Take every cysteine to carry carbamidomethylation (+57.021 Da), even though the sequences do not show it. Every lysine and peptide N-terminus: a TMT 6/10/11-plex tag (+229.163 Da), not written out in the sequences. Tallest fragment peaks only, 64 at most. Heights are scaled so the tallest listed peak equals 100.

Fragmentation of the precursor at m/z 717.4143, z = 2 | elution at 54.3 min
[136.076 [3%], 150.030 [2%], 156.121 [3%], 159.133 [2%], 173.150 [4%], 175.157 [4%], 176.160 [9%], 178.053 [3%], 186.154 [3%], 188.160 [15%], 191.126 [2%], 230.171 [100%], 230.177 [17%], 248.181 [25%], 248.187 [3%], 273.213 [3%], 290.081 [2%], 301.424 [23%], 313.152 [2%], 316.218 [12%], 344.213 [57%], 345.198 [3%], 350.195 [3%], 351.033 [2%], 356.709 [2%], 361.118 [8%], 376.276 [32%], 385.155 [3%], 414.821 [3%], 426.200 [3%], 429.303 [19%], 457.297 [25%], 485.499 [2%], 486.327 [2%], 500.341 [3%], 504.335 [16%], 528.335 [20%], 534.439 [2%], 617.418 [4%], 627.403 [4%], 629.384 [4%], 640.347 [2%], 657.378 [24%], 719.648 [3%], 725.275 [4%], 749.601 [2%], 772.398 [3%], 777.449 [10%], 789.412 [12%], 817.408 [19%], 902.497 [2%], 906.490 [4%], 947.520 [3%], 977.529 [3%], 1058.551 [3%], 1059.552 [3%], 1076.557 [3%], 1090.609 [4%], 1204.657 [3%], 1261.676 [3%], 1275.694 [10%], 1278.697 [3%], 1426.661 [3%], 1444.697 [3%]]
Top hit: NLAECLQK 99%
Calculated monoisotopic mass: 1432.8114 Da
Mass error: +1.9 ppm
Explained intensity: 66%
Protein: Large ribosomal subunit protein mL62 (Mrpl58, Q8R035)
Residues: 146-153
Fragment assignments: 376.276 [y1 +K]; 504.335 [y2 +Q]; 617.418 [y3 +L]; 777.449 [y4 +C]; 906.490 [y5 +E]; 977.529 [y6 +A]; 1090.609 [y7 +L]; 344.213 [b1 +N]; 457.297 [b2 +L]; 528.335 [b3 +A]; 657.378 [b4 +E]; 817.408 [b5 +C]; 1058.551 [b7 +LQ]; 486.327 [y2-H2O]; 640.347 [b4-NH3]; 316.218 [a1]; 429.303 [a2]; 500.341 [a3]; 629.384 [a4]; 789.412 [a5]; 290.081 [internal EC]; 361.118 [internal AEC]; 230.171 [intact tag]; 1059.552 [b7 M+1]

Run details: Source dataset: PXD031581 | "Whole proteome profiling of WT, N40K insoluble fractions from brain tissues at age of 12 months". organism=Mus musculus. Sample conditions: run type: fraction series; material: hippocampus; time: 12 months of age; extract: RIPA-insoluble fraction (8 M urea, 2% SDS); tmt mix: wild type and N40K transgenic; fraction: 15. Protease used: trypsin. Spectra from Q Exactive HF, fragmentation method HCD.